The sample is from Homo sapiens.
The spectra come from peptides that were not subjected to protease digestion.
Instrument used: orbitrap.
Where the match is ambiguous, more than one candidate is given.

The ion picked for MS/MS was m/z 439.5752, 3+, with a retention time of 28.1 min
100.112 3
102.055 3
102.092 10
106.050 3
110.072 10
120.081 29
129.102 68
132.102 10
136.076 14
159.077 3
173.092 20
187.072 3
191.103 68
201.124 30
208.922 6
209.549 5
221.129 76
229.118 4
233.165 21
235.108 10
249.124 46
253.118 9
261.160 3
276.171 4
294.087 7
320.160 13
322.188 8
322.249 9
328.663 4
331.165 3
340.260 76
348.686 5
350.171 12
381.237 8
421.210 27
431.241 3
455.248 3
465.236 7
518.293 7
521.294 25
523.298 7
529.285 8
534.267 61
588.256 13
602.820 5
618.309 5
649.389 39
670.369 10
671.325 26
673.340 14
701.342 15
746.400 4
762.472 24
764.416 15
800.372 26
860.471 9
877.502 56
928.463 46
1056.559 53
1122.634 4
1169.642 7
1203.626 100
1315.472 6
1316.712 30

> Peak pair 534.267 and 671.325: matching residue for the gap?
Observed 137.058, residue mass 137.059, matched to histidine (H).

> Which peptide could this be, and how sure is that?
IFKKEHPDRF (almost certain)

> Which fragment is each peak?
E immonium (102.055), H immonium (110.072), F immonium (120.081), a2 (233.165), b2 (261.160), y2 (322.188), internal KKEH (523.298), y4 (534.267), y5 (671.325), y6 (800.372), y7 (928.463), y8 (1056.559), y9 (1203.626), parent (1316.712)

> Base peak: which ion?
m/z 1203.626 represents y9, namely the last 9 residues (FKKEHPDRF), charge 1+.

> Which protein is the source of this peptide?
Transketolase (TKT, P29401), residues 350 to 359.